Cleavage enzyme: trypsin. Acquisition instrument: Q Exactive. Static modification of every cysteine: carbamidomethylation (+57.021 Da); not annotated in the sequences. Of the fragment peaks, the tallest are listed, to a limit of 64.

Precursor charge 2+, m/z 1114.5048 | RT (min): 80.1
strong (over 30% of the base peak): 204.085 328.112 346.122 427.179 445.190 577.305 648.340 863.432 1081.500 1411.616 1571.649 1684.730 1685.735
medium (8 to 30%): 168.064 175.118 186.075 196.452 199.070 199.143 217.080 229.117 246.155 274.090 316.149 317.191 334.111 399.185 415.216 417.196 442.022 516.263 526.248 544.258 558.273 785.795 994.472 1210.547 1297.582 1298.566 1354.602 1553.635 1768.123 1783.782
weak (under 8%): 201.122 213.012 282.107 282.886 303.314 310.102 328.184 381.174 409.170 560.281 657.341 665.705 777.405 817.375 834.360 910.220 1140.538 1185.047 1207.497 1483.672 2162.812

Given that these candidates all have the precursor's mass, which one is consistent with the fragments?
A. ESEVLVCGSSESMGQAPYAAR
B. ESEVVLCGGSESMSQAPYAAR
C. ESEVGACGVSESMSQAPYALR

Which one? B, ESEVVLCGGSESMSQAPYAAR. The b and y ion matches total 16 for A, 20 for B and 5 for C.

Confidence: 99%
Fragment matches: 175.118 is y1, 199.070 is b2-18, 199.143 is internal VV, 201.122 is internal EV-28, 217.080 is b2, 229.117 is internal EV, 246.155 is y2, 316.149 is internal SEV, 317.191 is y3, 328.112 is b3-18, 328.184 is internal EVV, 346.122 is b3, 415.216 is internal SEVV, 417.196 is a4, 427.179 is b4-18, 445.190 is b4, 516.263 is a5, 526.248 is b5-18, 544.258 is b5, 560.281 is y5-17, 577.305 is y5, 648.340 is y6, 657.341 is b6, 817.375 is b7, 834.360 is y16-17(2+), 863.432 is y8, 994.472 is y9, 1081.500 is y10, 1210.547 is y11, 1297.582 is y12, 1354.602 is y13, 1411.616 is y14, 1553.635 is y15-18, 1571.649 is y15, 1684.730 is y16, 1685.735 is y16 iso1